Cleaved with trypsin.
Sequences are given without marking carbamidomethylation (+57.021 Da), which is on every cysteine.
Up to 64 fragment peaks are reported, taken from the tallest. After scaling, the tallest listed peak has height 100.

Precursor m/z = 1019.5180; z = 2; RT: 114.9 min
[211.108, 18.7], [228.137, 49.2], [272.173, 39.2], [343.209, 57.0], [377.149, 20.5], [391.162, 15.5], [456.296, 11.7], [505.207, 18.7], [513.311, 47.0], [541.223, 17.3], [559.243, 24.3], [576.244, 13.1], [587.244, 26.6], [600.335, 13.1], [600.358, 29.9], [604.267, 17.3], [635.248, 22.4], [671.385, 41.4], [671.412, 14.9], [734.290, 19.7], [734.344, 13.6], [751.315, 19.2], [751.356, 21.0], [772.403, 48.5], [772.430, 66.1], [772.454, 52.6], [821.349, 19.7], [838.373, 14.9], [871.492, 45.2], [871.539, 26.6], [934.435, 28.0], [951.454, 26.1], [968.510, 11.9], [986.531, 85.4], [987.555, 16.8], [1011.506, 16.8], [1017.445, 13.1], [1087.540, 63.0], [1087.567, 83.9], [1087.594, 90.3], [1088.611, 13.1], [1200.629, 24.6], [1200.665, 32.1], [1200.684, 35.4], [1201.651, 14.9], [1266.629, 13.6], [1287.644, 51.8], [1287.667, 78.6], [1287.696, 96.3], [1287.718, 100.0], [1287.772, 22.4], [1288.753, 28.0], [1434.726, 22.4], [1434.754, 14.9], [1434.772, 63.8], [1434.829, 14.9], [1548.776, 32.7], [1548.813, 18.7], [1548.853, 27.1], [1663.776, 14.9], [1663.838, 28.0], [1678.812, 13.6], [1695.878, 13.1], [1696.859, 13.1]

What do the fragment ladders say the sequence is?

Precursor record: m/z 1019.5180 | charge 2+ | neutral mass 2037.021 Da.

y series, C-terminal residue first, counted from water plus a proton (19.018):
y2 272.173: +253.155 = possibly P + R
y3 343.209: +71.036 = A
y4 456.296: +113.087 = L/I
y5 513.311: +57.015 = G
y6 600.335: +87.024 = S
y7 671.385: +71.050 = A
y8 772.430: +101.045 = T
y9 871.492: +99.062 = V
y10 986.531: +115.039 = D
y11 1087.567: +101.036 = T
y12 1200.665: +113.098 = L/I
y13 1287.696: +87.031 = S
y14 1434.754: +147.058 = F
y15 1548.813: +114.059 = N
y16 1663.838: +115.025 = D
From the end of the y ladder to the whole peptide (MH+): 374.19 = an open gap

Here is the b series, read from the N-terminus and starting from a proton (1.007):
b2 228.137: +227.130 = possibly A + R, or L/I + N, or Q + V
b(n) 604.267: +376.130 = an open gap
b(n) 838.373: +234.106 = possibly A + Y, or F + S, or H + P
b(n) 951.454: +113.081 = L/I

b 228.137 plus y 1663.838 differs from the neutral mass plus two protons by 147.06 = F

That gives {227.130}FDNFSLTDVTASGLA{253.155}; these steps do not settle the rest. L stands for leucine or isoleucine, which have the same mass.

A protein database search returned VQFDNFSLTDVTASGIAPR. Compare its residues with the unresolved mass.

Gap 227.130 -> VQ (227.127)
Gap 253.155 -> PR (253.154)
Peptide mass: 2037.017 Da (calculated).

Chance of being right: 99%
What each peak is: {"b2-NH3": 211.108, "b2": 228.137, "y2": 272.173, "y3": 343.209, "int. FDN": 377.149, "int. QFD": 391.162, "y4": 456.296, "int. QFDN": 505.207, "y5": 513.311, "b5-NH3": 587.244, "y6": 600.335, "b5": 604.267, "y7": 671.385, "y8": 772.430, "b7-NH3": 821.349, "b7": 838.373, "y9": 871.492, "b8-NH3": 934.435, "b8": 951.454, "y10-H2O": 968.510, "y10": 986.531, "y11": 1087.567, "y12": 1200.665, "y13": 1287.696, "y14": 1434.754, "y15": 1548.813, "y16": 1663.838, "b16-NH3": 1678.812}